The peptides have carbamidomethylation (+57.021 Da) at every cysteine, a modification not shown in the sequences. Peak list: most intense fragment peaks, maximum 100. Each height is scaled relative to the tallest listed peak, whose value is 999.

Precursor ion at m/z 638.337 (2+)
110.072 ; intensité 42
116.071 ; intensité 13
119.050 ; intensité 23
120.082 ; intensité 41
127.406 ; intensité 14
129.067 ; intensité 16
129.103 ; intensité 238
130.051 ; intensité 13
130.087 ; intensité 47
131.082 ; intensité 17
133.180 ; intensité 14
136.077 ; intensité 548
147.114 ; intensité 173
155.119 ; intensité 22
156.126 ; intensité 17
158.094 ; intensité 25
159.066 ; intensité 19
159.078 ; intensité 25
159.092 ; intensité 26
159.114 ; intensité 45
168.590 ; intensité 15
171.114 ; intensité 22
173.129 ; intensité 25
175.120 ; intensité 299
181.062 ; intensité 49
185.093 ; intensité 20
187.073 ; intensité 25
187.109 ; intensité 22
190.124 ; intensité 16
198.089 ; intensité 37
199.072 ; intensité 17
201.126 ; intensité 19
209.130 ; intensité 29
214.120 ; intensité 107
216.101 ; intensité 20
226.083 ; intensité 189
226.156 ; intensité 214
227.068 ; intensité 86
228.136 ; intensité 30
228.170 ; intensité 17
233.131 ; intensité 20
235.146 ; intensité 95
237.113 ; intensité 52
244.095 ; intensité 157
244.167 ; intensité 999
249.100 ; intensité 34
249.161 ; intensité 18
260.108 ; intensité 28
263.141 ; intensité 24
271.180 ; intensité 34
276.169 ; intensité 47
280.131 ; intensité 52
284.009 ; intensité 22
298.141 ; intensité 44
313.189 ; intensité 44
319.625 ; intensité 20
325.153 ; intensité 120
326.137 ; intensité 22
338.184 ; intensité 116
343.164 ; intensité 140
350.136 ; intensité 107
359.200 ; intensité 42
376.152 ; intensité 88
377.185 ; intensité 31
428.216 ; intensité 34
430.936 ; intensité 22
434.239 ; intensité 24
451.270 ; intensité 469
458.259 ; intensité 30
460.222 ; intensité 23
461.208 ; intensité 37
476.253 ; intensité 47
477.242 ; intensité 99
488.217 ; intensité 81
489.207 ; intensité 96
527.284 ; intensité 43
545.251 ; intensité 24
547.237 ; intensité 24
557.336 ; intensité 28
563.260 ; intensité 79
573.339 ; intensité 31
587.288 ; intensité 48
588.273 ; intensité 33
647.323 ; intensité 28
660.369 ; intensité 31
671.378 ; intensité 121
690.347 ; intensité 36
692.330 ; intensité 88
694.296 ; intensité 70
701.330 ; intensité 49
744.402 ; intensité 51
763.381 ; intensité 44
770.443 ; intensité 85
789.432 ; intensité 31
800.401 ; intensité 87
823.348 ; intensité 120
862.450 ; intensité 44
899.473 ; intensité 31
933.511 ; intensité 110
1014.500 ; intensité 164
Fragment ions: 129.103 is y1-H2O; 130.087 is y1-NH3; 136.077 is imm. Y; 147.114 is y1; 214.120 is int VN; 216.101 is a2; 226.083 is b2-H2O; 226.156 is y2-H2O; 227.068 is b2-NH3; 235.146 is int VY-CO; 244.095 is b2; 244.167 is y2; 263.141 is int VY; 313.189 is int VNV; 325.153 is b3-H2O; 326.137 is b3-NH3; 343.164 is b3; 377.185 is int YVN; 428.216 is int NVVD; 458.259 is y4; 476.253 is int VYVN; 488.217 is b4-H2O; 557.336 is y5; 587.288 is b5-H2O; 588.273 is b5-NH3; 671.378 is y6; 701.330 is b6-H2O; 770.443 is y7; 800.401 is b7-H2O; 899.473 is b8-H2O; 933.511 is y8; 1014.500 is b9-H2O
Top hit: QDVYVNVVDPK [99%]
Theoretical neutral mass: 1274.6507 Da
Cleavages seen: 8 of 10
Organism: Homo sapiens
Residues whose order the peaks leave open: Q1-D2, V8-D9

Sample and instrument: Sample: Homo sapiens. How were the ions fragmented? By HCD.